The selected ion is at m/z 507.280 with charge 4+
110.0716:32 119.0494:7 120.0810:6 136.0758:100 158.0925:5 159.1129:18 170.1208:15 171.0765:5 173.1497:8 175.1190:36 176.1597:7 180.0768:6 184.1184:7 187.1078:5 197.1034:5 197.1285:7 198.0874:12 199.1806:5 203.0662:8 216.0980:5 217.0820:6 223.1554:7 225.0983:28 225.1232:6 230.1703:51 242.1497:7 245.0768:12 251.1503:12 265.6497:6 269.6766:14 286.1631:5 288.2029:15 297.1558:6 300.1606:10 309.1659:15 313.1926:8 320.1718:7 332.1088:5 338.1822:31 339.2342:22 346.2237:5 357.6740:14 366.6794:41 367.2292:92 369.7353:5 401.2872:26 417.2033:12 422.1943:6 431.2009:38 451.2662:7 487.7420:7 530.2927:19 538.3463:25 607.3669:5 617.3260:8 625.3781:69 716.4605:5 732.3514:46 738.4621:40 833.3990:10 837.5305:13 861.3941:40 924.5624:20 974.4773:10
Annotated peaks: 110.07 = imm. H; 136.08 = imm. Y; 158.09 = y1-17; 159.11 = int SV-28; 175.12 = y1; 184.12 = b1^2; 187.11 = int SV; 197.10 = int SH-28; 198.09 = int QS-18; 203.07 = int SD; 216.10 = int QS; 217.08 = int DE-28; 223.16 = int HL-28; 225.10 = int SH; 230.17 = cleaved tag; 242.15 = int LQ; 245.08 = int DE; 251.15 = int HL; 265.65 = b2^2; 269.68 = y4^2; 288.20 = y2; 300.16 = b3-18^2; 309.17 = b3^2; 313.19 = y5^2; 320.17 = int ISH-18; 332.11 = int SDE; 338.18 = int ISH; 339.23 = a1; 357.67 = b4-18^2; 366.68 = b4^2; 367.23 = b1; 369.74 = y6^2; 401.29 = y3; 422.19 = b5-18^2; 431.20 = b5^2; 451.27 = int ISHL; 487.74 = b6^2; 530.29 = b2; 538.35 = y4; 607.37 = y5-18; 617.33 = b3; 625.38 = y5; 732.35 = b4; 738.46 = y6; 833.40 = a5; 837.53 = y7; 861.39 = b5; 924.56 = y8; 974.48 = b6
Sequence: (+229.16)-HYSDELQSVISHLLR (prob. 99%)
Modified residues: a TMT 6/10/11-plex tag on the N-terminus
Chemical formula: C87[13C]4H145N24[15N]O27
Monoisotopic mass: 2025.0846 Da
Explained intensity: 91%
Backbone bonds with an ion: 14 of 14
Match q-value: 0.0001
Protein: Sorting nexin-4 (SNX4, O95219)
Protein's organism: Homo sapiens
Observed mass: 2025.091 Da
Order not shown by the fragments: none

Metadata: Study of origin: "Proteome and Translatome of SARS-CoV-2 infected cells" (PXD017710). Source species: Homo sapiens. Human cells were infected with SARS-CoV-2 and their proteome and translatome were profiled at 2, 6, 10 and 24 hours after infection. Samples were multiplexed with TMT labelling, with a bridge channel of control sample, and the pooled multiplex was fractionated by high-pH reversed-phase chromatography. Experimental condition: run type: fraction series; material: cells; fraction: 8. Cleaved with trypsin. Run on Q Exactive HF, fragmented with HCD.